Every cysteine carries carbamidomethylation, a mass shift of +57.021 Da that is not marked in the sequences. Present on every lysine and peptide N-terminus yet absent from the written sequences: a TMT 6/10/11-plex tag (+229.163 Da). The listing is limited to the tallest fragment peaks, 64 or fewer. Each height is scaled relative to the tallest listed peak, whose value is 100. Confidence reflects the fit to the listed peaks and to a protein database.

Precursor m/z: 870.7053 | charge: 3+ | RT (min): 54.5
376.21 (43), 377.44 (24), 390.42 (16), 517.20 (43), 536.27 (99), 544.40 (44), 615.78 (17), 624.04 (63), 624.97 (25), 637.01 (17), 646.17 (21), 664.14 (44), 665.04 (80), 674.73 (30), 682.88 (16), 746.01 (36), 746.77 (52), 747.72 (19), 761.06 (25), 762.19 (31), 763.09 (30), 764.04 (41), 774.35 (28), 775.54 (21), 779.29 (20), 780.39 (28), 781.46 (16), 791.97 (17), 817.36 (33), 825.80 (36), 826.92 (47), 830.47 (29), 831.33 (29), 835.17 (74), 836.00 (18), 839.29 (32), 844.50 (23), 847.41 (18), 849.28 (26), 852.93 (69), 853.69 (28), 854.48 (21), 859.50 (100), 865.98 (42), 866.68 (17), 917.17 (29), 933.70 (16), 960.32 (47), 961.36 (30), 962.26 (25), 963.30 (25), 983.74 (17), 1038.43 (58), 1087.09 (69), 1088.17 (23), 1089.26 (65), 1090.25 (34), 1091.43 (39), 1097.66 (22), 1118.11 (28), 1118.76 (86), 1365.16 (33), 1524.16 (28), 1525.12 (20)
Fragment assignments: {"y2": 536.27, "b8": 1089.26, "b7": 960.32, "y3": 664.14, "b3": 517.20, "y1": 376.21, "y11++": 825.80, "b8 isotope": 1090.25, "b7 isotope": 961.36, "b6": 831.33, "b5": 774.35, "b17++": 1118.11, "y5-NH3": 849.28, "y10++ or y4-H2O": 761.06, "b4": 646.17, "y4": 779.29, "b10++": 682.88, "y4++": 390.42}
Putative IDs: {"GMVEQGEECDCGYSDQCK": 0.99}
Precursor mass error: +1.3 ppm
Intensity explained: 28%
Backbone bonds with an ion: 11 of 17
Observed mass: 2609.094 Da

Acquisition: Organisms in this study: Homo sapiens and Mus musculus. Urea lysis, reduction/alkylation, methanol-chloroform precipitation, LysC/trypsin digestion, TMT10-plex labelling, basic-pH reversed-phase fractionation (12 fractions), nanoLC C18 with SPS-MS3 on an Orbitrap Fusion. Sample conditions: material: hippocampus; tmt channels: Ubqln2 knockout and wild type littermates mixed; method: TMT10-plex SPS-MS3, Orbitrap Fusion; fraction: 5. Protein cleavage by trypsin. How were the ions fragmented? By CID. The fragment scans are low resolution (about ±0.5 m/z).